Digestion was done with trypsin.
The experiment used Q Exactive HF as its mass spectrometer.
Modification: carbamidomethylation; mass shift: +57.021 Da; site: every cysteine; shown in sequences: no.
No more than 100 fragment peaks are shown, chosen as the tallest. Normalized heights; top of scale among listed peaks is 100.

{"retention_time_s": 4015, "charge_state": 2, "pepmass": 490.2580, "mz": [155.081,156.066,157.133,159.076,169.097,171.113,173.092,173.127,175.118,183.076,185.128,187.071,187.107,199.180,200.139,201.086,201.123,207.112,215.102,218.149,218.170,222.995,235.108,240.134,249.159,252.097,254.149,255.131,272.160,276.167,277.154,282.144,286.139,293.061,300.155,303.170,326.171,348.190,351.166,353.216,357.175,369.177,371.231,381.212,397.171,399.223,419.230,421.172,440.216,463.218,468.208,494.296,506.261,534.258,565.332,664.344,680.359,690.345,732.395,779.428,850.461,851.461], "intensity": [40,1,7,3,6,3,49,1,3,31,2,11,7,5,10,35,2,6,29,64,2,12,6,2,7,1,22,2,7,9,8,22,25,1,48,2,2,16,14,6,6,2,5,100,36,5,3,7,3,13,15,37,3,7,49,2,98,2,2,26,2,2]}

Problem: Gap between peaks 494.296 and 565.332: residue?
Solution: Delta = 71.036; match: alanine (A) (residue mass 71.037).

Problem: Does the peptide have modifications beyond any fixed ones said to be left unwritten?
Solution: The answer is no.

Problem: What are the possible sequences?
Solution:
1) EAVDAIYAK: 0.99

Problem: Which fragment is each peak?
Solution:
y2	218.149
y3	381.212
y4	494.296
y5	565.332
y6	680.359
y7	779.428
y8	850.461
b2	201.086
b3	300.155
y2-H2O	200.139
y2-NH3	201.123
b2-H2O	183.076
b3-H2O	282.144
b4-H2O	397.171
b5-H2O	468.208
a2	173.092
a3	272.160
internal AI-CO	157.133
internal DA-CO	159.076
internal AV	171.113
internal AI	185.128
internal DA	187.071
internal VD-CO	187.107
internal YA-CO	207.112
internal VD	215.102
internal YA	235.108
internal IY-CO	249.159
internal IY	277.154
internal AVD	286.139
internal AIY	348.190
internal AVDA	357.175
internal VDAI	399.223
internal AIYA	419.230
internal DAIY	463.218
y8+i	851.461

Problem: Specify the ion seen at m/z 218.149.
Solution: You are looking at y2 at m/z 218.149, which corresponds to the last 2 residues (AK), charge 1+.

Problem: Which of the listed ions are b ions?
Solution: b2 and b3.

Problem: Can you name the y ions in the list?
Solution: y2, y3, y4, y5, y6, y7 and y8.

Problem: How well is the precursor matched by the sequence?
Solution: The deviation from the calculated m/z of 490.2584 is -0.8 ppm.